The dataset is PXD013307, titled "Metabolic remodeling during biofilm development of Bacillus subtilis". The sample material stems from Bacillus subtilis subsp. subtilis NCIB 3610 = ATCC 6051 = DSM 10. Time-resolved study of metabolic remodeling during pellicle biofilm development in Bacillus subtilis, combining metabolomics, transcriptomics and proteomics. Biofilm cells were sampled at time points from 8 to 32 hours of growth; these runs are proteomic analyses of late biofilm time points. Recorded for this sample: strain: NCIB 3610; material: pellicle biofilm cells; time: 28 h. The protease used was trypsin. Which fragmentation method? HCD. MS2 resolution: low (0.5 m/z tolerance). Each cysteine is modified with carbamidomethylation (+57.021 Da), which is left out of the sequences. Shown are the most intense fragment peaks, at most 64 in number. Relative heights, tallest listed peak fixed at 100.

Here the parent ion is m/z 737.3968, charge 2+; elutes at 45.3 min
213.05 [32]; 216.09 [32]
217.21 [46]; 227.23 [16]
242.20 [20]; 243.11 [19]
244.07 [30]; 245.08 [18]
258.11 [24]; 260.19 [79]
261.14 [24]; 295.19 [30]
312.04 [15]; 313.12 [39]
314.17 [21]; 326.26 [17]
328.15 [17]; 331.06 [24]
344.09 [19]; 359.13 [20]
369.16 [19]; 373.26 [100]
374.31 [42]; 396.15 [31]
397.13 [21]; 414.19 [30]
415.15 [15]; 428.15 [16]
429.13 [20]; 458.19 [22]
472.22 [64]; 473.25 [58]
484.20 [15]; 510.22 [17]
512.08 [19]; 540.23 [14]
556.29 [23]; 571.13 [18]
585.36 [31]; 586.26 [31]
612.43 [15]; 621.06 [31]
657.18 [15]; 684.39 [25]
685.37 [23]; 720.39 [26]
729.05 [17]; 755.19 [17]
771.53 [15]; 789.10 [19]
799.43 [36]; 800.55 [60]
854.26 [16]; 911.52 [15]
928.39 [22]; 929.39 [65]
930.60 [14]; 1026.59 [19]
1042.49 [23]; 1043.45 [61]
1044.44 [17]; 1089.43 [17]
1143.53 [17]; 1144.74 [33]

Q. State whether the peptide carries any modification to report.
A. No modification to report.

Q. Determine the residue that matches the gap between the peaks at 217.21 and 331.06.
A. Observed difference: 113.85. Matching residue: asparagine (N). Residue mass: 114.04.

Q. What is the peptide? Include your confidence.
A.
- ESNTNEDVIVLLK, probability 99%

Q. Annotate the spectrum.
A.
| m/z | ion |
|---|---|
| 373.26 | y3 |
| 260.19 | y2 |
| 472.22 | y4 |
| 217.21 | b2 |
| 313.12 | b3-H2O |
| 799.43 | y7 |
| 585.36 | y5 |
| 414.19 | b4-H2O |
| 684.39 | y6 |
| 331.06 | b3 |
| 1042.49 | y9 |
| 928.39 | y8 |
| 242.20 | y2-H2O |
| 1143.53 | y10 |
| 911.52 | y8-NH3 |
| 657.18 | b6-H2O |

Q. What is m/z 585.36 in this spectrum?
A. The annotation at m/z 585.36 is y5, which stands for the last 5 residues (IVLLK), charge 1+.